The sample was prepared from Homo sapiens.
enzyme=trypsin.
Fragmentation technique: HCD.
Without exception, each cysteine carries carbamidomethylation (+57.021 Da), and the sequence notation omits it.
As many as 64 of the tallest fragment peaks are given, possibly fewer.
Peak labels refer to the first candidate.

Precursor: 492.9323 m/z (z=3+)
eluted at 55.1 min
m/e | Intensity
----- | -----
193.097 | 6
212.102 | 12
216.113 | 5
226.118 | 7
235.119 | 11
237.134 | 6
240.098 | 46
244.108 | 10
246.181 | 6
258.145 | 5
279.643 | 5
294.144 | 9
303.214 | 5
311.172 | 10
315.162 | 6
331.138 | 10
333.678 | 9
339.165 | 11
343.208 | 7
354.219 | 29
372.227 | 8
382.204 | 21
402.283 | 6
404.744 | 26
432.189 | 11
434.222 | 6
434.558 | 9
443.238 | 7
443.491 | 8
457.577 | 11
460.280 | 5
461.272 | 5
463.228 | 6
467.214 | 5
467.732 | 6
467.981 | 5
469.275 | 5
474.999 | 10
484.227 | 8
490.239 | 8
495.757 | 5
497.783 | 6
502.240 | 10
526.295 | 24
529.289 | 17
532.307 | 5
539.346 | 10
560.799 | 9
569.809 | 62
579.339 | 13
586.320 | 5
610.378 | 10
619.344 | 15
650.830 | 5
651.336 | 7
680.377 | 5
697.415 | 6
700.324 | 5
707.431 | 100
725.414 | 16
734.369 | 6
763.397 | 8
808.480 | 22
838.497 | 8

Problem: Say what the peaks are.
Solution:
| m/z | ion |
|---|---|
| 212.102 | a2 |
| 216.113 | int GW-CO |
| 237.134 | int HV |
| 240.098 | b2 |
| 244.108 | int GW |
| 303.214 | y2 |
| 311.172 | a3 |
| 331.138 | int SGW |
| 339.165 | b3 |
| 354.219 | y6^2 |
| 402.283 | y3 |
| 404.744 | y7^2 |
| 432.189 | int SGWT |
| 497.783 | y8^2 |
| 526.295 | y9^2 |
| 539.346 | y4 |
| 560.799 | y10-H2O^2 |
| 569.809 | y10^2 |
| 610.378 | y5 |
| 619.344 | y11^2 |
| 707.431 | y6 |
| 808.480 | y7 |

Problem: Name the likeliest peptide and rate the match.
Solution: (pyro)-QQVSGWTPAHVRK
Conf.: 99%
Alternative assignments: none found

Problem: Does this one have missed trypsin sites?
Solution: The chain stayed uncut after R12, which makes 1.

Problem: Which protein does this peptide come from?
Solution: Ribonuclease P protein subunit p38 (RPP38, P78345), residues 99 to 111.